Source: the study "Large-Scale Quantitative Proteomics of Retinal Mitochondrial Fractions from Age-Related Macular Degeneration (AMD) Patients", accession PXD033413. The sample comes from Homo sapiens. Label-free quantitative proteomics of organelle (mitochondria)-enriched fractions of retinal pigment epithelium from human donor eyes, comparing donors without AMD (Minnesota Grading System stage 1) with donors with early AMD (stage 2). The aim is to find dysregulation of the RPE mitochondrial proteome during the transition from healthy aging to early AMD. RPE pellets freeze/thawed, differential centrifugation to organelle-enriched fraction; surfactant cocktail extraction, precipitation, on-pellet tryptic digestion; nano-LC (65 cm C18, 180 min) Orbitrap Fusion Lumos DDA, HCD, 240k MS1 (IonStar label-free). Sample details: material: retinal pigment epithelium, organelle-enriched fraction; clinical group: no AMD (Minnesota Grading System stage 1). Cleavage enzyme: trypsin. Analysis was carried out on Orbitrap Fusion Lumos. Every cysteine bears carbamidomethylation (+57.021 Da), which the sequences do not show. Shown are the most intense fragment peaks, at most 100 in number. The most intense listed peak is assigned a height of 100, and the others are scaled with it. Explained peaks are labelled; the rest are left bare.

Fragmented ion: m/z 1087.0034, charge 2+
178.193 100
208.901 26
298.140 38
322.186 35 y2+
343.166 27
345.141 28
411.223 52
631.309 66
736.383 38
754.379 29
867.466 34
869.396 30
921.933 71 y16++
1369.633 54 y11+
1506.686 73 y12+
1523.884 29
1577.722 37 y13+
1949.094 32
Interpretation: CLGPPAAHSLSEEMELEFR (prob. 0.90)
Modified residues: only the fixed ones; Elemental formula: C93H145N25O31S2; Bond coverage: 5 of 18; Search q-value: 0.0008; Protein: Prolyl 3-hydroxylase 1 (P3H1, Q32P28); Location: 123-141; Species: Homo sapiens; Precursor neutral mass: 2171.992 Da